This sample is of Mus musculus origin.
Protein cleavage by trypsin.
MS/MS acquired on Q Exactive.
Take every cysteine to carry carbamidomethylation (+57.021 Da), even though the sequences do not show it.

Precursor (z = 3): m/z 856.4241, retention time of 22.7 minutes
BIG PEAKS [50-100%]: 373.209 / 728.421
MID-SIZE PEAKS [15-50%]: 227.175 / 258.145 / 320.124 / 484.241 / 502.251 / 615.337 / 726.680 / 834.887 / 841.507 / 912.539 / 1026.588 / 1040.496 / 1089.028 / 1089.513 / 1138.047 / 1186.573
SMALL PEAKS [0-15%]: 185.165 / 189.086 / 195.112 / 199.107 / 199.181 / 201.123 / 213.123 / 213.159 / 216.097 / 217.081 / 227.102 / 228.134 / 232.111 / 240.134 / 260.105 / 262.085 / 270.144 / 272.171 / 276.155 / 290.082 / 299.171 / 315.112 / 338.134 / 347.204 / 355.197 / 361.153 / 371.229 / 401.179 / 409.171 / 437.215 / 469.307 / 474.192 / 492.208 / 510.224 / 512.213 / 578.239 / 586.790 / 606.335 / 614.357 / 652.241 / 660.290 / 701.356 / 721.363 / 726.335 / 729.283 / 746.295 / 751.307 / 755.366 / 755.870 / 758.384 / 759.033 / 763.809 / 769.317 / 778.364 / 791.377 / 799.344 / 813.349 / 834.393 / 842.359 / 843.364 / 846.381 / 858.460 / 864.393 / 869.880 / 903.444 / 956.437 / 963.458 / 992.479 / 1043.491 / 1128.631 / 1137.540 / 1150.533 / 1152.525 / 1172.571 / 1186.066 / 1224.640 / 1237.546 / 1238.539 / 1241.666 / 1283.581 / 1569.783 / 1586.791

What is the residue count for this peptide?
23 residues.

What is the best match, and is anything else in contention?
SSYATCVLVSEENTNAIIIEPEK, probability 99%

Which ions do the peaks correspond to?
185.165 [int VL-CO], 189.086 [int SE-CO], 199.107 [int EP-CO], 199.181 [int II-CO], 213.159 [int VL], 216.097 [int NT], 217.081 [int SE], 227.102 [int EP], 227.175 [int II], 232.111 [int CV-CO], 258.145 [y2-H2O], 260.105 [int CV], 262.085 [int TC], 276.155 [y2], 299.171 [int NAI], 320.124 [b3-H2O], 338.134 [b3], 355.197 [y3-H2O], 361.153 [int TCV], 373.209 [y3], 401.179 [int NTNA], 409.171 [b4], 484.241 [y4-H2O], 492.208 [b5-H2O], 502.251 [y4], 510.224 [b5], 615.337 [y5], 652.241 [b6-H2O], 728.421 [y6], 751.307 [b7-H2O], 769.317 [b7], 841.507 [y7], 864.393 [b8-H2O], 912.539 [y8], 963.458 [b9-H2O], 1026.588 [y9], 1224.640 [y11-NH3], 1241.666 [y11], 1586.791 [y14]